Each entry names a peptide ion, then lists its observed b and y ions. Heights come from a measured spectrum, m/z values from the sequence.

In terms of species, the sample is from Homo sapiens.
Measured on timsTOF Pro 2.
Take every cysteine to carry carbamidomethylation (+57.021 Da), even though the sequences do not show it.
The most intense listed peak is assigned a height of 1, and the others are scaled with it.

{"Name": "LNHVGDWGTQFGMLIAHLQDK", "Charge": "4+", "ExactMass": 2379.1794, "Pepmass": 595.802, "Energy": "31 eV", "ions": [[1125.609, 0.189, "y(10)"], [980.458, 0.232, "b(9)"], [937.547, 0.329, "y(8)"], [879.411, 0.451, "b(8)"], [835.411, 0.159, "b(15) 2+"], [824.462, 0.366, "y(7)"], [822.389, 0.073, "b(7)"], [779.906, 0.415, "y(14) 2+"], [711.378, 0.994, "y(6)"], [700.871, 0.159, "y(12) 2+"], [640.341, 0.342, "y(5)"], [636.842, 0.329, "y(11) 2+"], [636.310, 0.427, "b(6)"], [563.308, 1.000, "y(10) 2+"], [554.762, 0.281, "b(10) 2+"], [521.283, 0.250, "b(5)"], [503.282, 0.421, "y(4)"], [490.733, 0.415, "b(9) 2+"], [469.277, 0.177, "y(8) 2+"], [464.262, 0.408, "b(4)"], [412.735, 0.274, "y(7) 2+"], [411.698, 0.238, "b(7) 2+"], [390.198, 0.256, "y(3)"], [365.193, 0.506, "b(3)"], [356.193, 0.342, "y(6) 2+"], [262.140, 0.433, "y(2)"]]}

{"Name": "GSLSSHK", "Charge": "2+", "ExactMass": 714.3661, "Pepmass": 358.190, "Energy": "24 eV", "ions": [[658.352, 0.106, "y(6)"], [571.320, 0.485, "y(5)"], [458.236, 1.000, "y(4)"], [371.204, 0.349, "y(3)"], [284.172, 0.208, "y(2)"]]}

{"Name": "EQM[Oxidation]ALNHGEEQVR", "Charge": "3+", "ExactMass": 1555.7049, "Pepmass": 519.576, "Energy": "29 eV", "ions": [[717.353, 0.507, "y(6)"], [714.338, 0.551, "y(12) 2+"], [660.331, 0.580, "y(5)"], [650.309, 0.696, "y(11) 2+"], [576.791, 1.000, "y(10) 2+"], [541.273, 0.565, "y(9) 2+"], [531.289, 0.362, "y(4)"], [484.731, 0.319, "y(8) 2+"], [427.709, 0.536, "y(7) 2+"], [405.144, 0.667, "b(3)"]]}

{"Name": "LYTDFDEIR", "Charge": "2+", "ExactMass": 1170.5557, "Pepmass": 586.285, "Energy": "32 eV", "ions": [[1058.479, 0.446, "y(8)"], [895.416, 1.000, "y(7)"], [794.368, 0.592, "y(6)"], [755.325, 0.169, "b(6)"], [679.341, 0.715, "y(5)"], [532.273, 0.438, "y(4)"], [417.246, 0.338, "y(3)"], [288.203, 0.185, "y(2)"], [277.155, 0.331, "b(2)"]]}